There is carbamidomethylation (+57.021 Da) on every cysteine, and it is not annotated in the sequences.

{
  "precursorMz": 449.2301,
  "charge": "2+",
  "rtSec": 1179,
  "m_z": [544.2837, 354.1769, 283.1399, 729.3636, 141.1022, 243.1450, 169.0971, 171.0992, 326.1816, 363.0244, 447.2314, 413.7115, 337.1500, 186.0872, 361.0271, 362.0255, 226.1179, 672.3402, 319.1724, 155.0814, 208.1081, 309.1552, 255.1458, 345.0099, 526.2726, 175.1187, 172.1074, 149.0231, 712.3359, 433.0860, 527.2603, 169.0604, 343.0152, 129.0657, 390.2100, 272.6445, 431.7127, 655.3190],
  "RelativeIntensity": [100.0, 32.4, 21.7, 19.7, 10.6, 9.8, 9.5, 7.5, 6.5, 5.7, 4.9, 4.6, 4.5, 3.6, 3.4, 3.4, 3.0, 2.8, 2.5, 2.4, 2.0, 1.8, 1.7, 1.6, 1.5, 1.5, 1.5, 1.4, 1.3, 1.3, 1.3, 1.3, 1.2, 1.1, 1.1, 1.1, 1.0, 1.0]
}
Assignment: APGQPGAGSR
Conf.: 99%
Elemental formula: C36H60N14O13
Theoretical neutral mass: 896.4464 Da
Error: -0.9 ppm
Explained intensity: 85%
Bonds covered: 8 of 9
Precursor neutral mass: 896.446 Da
Residues whose order the peaks leave open: G8-S9
Peak assignments: {"129.0657": "internal-GA", "141.1022": "a(2)", "155.0814": "internal-PG", "169.0971": "b(2)", "175.1187": "y(1)", "186.0872": "internal-GQ", "208.1081": "b(3)-H2O", "226.1179": "b(3)", "272.6445": "y(6)(2+)", "283.1399": "internal-PGQ", "319.1724": "y(3)", "326.1816": "a(4)", "337.1500": "b(4)-NH3", "354.1769": "b(4)", "390.2100": "y(4)", "413.7115": "y(9)(2+)", "447.2314": "y(5)", "526.2726": "y(6)-H2O", "527.2603": "y(6)-NH3", "544.2837": "y(6)", "655.3190": "y(7)-NH3", "672.3402": "y(7)", "712.3359": "y(8)-NH3", "729.3636": "y(8)"}

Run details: The sample comes from Homo sapiens. Fragmentation by HCD.